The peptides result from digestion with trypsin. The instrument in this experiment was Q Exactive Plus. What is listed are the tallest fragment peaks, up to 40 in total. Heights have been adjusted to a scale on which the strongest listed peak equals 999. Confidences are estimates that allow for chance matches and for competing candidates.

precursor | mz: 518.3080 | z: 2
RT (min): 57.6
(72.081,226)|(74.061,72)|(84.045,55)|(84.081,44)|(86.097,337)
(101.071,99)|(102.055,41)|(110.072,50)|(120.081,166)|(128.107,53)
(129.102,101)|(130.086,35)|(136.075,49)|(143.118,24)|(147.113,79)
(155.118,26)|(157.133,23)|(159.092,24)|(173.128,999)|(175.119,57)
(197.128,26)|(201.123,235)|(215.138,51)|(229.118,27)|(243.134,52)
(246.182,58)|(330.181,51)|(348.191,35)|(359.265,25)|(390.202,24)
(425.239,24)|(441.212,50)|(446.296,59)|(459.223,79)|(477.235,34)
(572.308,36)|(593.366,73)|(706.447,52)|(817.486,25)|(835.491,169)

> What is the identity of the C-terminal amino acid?
K, lysine.

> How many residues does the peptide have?
The peptide has 9 residues.

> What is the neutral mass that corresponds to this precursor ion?
1034.601 Da, which is the difference m/z − 1.00728 multiplied by 2.

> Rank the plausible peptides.
- TVEIFSLVK (confidence 99%)

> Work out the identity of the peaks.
{"Imm-V": 72.081, "a1": 74.061, "Imm-E-H2O": 84.045, "Imm-K-NH3": 84.081, "Imm-L/I": 86.097, "Imm-E": 102.055, "Imm-F": 120.081, "y1-H2O": 129.102, "y1-NH3": 130.086, "y1": 147.113, "a2": 173.128, "b2": 201.123, "y4-NH3²⁺": 215.138, "internal VE": 229.118, "internal EI": 243.134, "y2": 246.182, "internal IFS-H2O": 330.181, "internal IFS": 348.191, "y3": 359.265, "internal EIF": 390.202, "b4-H2O": 425.239, "y4": 446.296, "internal EIFS": 477.235, "b5-H2O": 572.308, "y5": 593.366, "y6": 706.447, "y7-H2O": 817.486, "y7": 835.491}

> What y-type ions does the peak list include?
y1, y2, y3, y4, y5, y6 and y7.

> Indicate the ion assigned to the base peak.
Identity of m/z 173.128: a2 - the first 2 residues (TV), charge 1+, minus CO.